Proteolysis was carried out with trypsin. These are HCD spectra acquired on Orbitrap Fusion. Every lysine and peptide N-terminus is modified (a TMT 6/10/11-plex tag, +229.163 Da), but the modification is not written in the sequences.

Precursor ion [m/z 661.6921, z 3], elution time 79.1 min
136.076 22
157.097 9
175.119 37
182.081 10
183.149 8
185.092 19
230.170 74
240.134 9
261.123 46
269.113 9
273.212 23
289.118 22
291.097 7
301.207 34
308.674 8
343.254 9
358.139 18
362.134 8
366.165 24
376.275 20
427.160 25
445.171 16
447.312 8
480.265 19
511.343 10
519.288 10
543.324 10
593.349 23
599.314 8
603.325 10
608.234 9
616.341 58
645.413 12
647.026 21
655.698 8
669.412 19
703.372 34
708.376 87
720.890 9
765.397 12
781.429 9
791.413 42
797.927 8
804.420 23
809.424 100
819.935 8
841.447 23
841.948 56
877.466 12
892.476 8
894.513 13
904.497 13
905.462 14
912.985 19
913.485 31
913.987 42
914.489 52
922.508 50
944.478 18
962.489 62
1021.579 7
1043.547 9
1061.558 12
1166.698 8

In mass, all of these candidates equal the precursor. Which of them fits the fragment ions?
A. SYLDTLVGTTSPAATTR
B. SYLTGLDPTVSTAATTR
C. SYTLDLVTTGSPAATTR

Answer: A

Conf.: very strong, 99%
Assigned peaks: 175.119 y1, 519.288 y5, 616.341 y6, 308.674 y6^2, 703.372 y7, 804.420 y8, 905.462 y9, 962.489 y10, 1061.558 y11, 480.265 b2, 593.349 b3, 708.376 b4, 809.424 b5, 922.508 b6, 1021.579 b7, 599.314 y6-17, 944.478 y10-18, 1043.547 y11-18, 791.413 b5-18, 904.497 b6-18, 781.429 a5, 894.513 a6, 157.097 internal VG, 185.092 internal SP, 240.134 internal PAA, 136.076 immonium Y, 230.170 intact tag